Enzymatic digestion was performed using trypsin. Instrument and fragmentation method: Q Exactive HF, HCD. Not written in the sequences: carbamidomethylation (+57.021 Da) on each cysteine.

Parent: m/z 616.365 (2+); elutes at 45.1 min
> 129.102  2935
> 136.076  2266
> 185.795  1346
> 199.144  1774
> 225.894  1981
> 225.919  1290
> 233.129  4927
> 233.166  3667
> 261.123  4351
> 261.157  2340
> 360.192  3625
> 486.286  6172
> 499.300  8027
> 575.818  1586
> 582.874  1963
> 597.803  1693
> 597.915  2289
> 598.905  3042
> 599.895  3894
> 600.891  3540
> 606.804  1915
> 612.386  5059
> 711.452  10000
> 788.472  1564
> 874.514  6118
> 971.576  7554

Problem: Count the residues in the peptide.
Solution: Peptide length = 10 residues.

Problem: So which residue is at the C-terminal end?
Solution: R = arginine.

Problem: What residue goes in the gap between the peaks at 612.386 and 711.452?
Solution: Difference 99.066, in line with valine (V) (residue mass 99.068).

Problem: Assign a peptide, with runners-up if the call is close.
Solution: IFPYVLPNLR
Conf.: near certain, 99%

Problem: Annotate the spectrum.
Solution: y(4) = 499.30, y(5) = 612.39, y(6) = 711.45, y(7) = 874.51, y(8) = 971.58, y(8)++ = 486.29, b(2) = 261.16, a(2) = 233.17, PY-CO internal = 233.13, PY internal = 261.12, PYV internal = 360.19, imm Y = 136.08

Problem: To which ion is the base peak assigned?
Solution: The peak at m/z 711.452 is assigned to y(6), which represents the last 6 residues (VLPNLR), charge 1+.

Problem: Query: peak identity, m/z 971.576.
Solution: m/z 971.576 is due to y(8), that is, the last 8 residues (PYVLPNLR), charge 1+.